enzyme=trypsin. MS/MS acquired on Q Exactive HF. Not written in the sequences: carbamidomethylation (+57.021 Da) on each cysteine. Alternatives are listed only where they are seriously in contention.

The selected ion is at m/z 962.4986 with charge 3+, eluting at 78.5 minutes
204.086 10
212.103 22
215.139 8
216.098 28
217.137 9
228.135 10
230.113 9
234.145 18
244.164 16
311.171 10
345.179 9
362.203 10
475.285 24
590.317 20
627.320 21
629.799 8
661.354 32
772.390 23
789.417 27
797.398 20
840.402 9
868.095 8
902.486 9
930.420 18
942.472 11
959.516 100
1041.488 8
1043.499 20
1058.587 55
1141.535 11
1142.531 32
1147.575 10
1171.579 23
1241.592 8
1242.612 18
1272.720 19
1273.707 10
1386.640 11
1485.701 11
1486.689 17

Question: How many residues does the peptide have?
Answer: 26 residues.

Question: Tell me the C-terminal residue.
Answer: Lysine, i.e. K.

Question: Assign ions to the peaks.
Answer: 959.52 = y9 | 1058.59 = y10 | 661.35 = y6 | 216.10 = internal-QS | 789.42 = y7 | 475.29 = y4 | 772.39 = y7-NH3 | 212.10 = internal-TQ-H2O | 1043.50 = b9 | 590.32 = y5 | 1272.72 = y12 | 930.42 = b8 | 234.15 = y2 | 1485.70 = b13 | 1386.64 = b12 | 362.20 = y3 | 228.14 = internal-QV | 230.11 = internal-TQ | 902.49 = y8 | 345.18 = y3-NH3 | 629.80 = b11 2+ | 215.14 = internal-TL

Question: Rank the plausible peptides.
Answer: STQNNFHTLQSQVQTLVGIQADLQSK
Chance of being right: 0.99
Could also be: none

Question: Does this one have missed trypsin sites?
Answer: No, none.

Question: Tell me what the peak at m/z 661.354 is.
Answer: Peak m/z 661.354 -> y6: the last 6 residues (ADLQSK), charge 1+.

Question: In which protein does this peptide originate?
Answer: Fibrinogen C-terminal domain-containing protein (DPMN_177885, A0A9D4EDV8), residues 314 to 339 (shared; other genes: 1).